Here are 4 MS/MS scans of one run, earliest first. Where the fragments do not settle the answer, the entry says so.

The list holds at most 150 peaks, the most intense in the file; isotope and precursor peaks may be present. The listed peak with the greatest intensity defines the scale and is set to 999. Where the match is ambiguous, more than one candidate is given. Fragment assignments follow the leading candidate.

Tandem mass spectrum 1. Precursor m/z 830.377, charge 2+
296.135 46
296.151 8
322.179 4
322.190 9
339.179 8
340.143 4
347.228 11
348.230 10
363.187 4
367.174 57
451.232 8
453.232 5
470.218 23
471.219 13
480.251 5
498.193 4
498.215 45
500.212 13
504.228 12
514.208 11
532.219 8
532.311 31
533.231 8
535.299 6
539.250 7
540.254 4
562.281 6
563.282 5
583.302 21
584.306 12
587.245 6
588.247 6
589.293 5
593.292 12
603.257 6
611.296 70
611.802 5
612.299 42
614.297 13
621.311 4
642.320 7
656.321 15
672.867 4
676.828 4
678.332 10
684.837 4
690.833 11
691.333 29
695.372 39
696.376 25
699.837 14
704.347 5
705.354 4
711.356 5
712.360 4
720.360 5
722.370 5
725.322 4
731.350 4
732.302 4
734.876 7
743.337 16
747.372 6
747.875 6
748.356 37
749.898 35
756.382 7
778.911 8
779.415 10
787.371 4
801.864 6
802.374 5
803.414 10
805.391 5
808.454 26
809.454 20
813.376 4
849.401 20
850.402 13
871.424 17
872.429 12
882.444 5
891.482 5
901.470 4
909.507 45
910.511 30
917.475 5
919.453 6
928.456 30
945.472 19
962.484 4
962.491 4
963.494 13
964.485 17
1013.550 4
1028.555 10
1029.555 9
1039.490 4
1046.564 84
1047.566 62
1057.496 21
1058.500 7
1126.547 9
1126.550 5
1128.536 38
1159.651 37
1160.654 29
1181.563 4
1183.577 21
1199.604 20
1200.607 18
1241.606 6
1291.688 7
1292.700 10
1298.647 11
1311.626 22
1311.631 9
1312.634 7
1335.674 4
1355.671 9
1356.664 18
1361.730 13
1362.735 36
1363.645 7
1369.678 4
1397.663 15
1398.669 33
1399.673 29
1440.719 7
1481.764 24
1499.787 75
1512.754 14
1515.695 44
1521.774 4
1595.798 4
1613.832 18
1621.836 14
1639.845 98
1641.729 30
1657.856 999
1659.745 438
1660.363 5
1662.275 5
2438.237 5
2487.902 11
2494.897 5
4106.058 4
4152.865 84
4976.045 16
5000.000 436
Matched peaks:
322.190: y2
451.232: y3
614.297: y4
743.337: y5
871.424: y6
928.456: y7
1057.496: y8
801.864: y14++
603.257: b7
732.302: b8
725.322: y5-H2O
1039.490: y8-H2O
498.215: b6-H2O
1659.745: parent
872.429: y6 isotope
1058.500: y8 isotope
Rank 1: GAC[Carbamidomethyl]GGLSEGKEYEFR (prob. 90%)
Formula: C70H106N20O25S
Matched intensity: 15%
Looks chimeric with: TGHAMLHTLYGQSLK/2 at m/z 828.93, with b3 296.135, y3 347.228, b4 367.174, y5 532.311, b6 611.296, y6 695.372, b7 748.356, y7 808.454, b8 849.401, y8 909.507, b9 962.491, y9 1046.564, y10 1159.651, y12 1361.730, b13 1397.663

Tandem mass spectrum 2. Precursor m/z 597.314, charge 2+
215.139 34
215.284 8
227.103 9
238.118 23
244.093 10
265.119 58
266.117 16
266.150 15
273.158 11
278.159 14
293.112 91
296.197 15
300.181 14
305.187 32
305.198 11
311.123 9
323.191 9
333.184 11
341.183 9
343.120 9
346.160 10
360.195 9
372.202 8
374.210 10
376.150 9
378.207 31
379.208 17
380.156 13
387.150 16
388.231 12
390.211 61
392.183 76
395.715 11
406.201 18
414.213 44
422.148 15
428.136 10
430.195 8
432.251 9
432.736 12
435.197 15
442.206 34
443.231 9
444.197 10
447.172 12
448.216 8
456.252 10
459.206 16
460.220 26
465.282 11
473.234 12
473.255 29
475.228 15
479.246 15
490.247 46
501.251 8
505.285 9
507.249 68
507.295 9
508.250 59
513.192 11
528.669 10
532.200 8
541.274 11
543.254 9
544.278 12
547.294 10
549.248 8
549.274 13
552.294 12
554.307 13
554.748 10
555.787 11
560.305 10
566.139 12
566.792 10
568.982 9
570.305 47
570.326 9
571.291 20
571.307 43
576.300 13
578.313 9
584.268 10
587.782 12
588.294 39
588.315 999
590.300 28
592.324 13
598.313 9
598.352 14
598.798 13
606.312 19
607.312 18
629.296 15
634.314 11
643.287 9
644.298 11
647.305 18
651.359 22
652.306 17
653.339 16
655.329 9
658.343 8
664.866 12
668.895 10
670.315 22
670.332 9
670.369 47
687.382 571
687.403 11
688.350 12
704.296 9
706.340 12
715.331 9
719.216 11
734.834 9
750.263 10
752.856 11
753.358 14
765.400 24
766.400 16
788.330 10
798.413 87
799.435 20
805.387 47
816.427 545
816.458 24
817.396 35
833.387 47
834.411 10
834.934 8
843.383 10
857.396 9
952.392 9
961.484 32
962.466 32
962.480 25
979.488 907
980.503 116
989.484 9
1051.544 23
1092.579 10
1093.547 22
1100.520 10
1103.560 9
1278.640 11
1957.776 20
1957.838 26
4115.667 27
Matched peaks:
687.382: y5
816.427: y6
979.488: y7
490.247: y7++
1092.579: y8
215.139: b2
378.207: b3
507.249: b4
798.413: y6-H2O
961.484: y7-H2O
962.466: y7-NH3
360.195: b3-H2O
588.315: parent-H2O++
265.119: internal YE-CO
293.112: internal YE
406.201: internal LYE
541.274: internal EWPK
379.208: b3 isotope
962.480: y7-H2O isotope
Rank 1: TLYEEWPKK (prob. 65%)

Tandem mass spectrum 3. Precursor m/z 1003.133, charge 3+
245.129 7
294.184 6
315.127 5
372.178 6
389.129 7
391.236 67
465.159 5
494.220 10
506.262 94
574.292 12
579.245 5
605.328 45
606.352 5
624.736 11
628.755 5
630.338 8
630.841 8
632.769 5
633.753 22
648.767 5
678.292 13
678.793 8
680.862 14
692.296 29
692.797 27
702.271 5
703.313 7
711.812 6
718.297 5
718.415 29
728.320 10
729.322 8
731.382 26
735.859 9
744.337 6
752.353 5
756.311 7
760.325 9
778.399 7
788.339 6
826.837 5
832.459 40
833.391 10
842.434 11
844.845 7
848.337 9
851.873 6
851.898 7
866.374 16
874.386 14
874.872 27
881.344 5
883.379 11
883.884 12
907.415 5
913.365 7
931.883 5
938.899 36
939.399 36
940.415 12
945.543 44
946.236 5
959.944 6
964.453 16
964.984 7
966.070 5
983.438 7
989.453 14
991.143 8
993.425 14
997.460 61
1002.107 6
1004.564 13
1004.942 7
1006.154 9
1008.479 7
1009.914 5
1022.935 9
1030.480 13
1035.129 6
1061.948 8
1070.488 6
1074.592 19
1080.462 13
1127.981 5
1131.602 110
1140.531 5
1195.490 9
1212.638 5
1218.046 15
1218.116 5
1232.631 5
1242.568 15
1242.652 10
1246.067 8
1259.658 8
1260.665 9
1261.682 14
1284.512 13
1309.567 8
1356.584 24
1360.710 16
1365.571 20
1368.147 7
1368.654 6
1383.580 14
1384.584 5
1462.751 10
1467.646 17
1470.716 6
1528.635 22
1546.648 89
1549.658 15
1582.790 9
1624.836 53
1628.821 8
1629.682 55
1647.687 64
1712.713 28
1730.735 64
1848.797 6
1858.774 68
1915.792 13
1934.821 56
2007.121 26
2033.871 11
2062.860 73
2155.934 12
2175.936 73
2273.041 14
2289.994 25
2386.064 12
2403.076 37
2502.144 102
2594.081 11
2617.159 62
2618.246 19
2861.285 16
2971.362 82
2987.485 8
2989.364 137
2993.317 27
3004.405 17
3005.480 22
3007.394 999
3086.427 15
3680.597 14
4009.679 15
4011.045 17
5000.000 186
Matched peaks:
574.292: y5
833.391: y7
993.425: y8
1080.462: y9
1195.490: y10
648.767: y11++
1061.948: y17++
1582.790: b13
964.453: b16++
1246.067: b21++
997.460: parent-NH3+++
Rank 1: TKVEVTNIYYEEIETDSC[Carbamidomethyl]VC[Carbamidomethyl]GENVR (prob. 60%)

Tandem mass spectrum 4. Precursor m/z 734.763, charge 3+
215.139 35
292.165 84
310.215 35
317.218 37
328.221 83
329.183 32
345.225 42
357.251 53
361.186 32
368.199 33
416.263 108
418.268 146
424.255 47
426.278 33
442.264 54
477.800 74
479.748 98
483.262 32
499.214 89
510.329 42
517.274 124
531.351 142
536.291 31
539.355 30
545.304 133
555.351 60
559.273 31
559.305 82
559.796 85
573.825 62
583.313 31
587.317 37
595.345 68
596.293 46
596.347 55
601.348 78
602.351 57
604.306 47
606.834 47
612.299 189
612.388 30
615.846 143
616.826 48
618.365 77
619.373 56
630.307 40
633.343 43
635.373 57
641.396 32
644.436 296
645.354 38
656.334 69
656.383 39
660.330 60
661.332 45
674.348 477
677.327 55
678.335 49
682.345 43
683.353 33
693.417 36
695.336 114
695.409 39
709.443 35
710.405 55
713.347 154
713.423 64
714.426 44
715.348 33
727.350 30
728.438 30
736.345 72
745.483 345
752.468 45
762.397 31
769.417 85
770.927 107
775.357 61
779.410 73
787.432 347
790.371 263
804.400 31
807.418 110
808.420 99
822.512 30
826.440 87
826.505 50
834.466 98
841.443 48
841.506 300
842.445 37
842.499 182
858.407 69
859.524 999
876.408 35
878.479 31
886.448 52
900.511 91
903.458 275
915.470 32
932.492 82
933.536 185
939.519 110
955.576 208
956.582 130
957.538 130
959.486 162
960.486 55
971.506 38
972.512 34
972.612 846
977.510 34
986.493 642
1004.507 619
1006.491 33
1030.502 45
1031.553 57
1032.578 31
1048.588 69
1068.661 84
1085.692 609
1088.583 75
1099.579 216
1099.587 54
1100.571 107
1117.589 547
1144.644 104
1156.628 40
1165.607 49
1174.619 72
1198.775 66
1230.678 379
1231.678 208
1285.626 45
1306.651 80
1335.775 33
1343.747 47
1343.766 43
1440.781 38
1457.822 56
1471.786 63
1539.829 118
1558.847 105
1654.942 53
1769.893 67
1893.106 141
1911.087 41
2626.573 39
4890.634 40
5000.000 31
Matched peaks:
317.218: y3
531.351: y5
644.436: y6
859.524: y9
972.612: y10
1230.678: b12
1343.766: b13
1558.847: b16
842.499: y9-NH3
955.576: y10-NH3
477.800: y10-H2O++
310.215: internal LTL-H2O
328.221: internal LTL
329.183: internal ITGG
956.582: y10-NH3 isotope
1231.678: b12 isotope
Rank 1: NSAIVVITTIMSITGGLTLGLK (prob. 50%)

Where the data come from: Sample organism: Adineta vaga. The peptides result from digestion with trypsin. Mass spectrometer: timsTOF Pro.